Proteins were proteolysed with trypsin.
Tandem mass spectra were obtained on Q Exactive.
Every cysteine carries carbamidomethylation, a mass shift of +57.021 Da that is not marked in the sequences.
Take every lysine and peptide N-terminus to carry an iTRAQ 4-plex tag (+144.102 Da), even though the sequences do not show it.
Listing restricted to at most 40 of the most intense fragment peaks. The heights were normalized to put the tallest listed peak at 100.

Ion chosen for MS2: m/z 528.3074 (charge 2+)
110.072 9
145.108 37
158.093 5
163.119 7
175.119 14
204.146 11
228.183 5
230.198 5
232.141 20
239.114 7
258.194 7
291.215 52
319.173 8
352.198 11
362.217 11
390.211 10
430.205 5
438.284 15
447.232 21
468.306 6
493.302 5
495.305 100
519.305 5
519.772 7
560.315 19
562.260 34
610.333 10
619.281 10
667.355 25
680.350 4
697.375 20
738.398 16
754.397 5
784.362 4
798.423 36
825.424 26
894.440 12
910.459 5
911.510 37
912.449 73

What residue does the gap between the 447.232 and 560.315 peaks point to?
The residue matching the gap of 113.083 is leucine or isoleucine (L/I), residue mass 113.084.

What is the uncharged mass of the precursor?
By the relation M = (m/z − 1.00728) × 2, M is 1054.600 Da.

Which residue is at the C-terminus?
Residue: arginine (R).

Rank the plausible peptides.
- LTHINTGR (99%)

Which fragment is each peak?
{"145.108": "intact tag", "798.423": "y7", "447.232": "y4", "697.375": "y6", "232.141": "y2", "560.315": "y5", "175.119": "y1", "352.198": "int THI", "362.217": "b5²⁺", "110.072": "Imm-H", "258.194": "b1", "468.306": "a3", "230.198": "a1", "158.093": "y1-NH3", "519.305": "parent-H2O²⁺", "430.205": "y4-NH3", "680.350": "y6-NH3"}

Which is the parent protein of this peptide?
Stromal cell-derived factor 2 (Sdf2, Q9DCT5), residues 94 to 101.

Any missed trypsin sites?
No missed cleavages.

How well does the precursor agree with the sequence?
The error is -0.3 ppm, given a calculated m/z of 528.3075.

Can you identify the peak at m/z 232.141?
Peak m/z 232.141 -> y2: the last 2 residues (GR), charge 1+.